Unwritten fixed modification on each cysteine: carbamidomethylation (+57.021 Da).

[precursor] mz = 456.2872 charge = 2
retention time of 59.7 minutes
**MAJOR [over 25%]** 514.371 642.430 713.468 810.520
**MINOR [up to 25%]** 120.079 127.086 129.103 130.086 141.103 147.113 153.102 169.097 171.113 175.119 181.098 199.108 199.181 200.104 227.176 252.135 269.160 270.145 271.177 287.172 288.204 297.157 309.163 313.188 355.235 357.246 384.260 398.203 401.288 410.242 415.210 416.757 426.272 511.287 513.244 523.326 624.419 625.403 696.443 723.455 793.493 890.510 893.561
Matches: no confident match
Neutral mass: 910.560 Da

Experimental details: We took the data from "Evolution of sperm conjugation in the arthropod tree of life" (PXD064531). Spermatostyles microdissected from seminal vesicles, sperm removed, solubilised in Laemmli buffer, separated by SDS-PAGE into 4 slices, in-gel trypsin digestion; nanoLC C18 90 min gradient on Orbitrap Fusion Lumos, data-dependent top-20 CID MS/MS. Recorded for this sample: organism: Lepyronia quadrangularis; material: spermatostyles (pooled from several males); extract: SDS-PAGE gel slice, in-gel tryptic digest; fraction: gel slice 2. Proteolytic enzyme: trypsin. The data come from Orbitrap Fusion Lumos.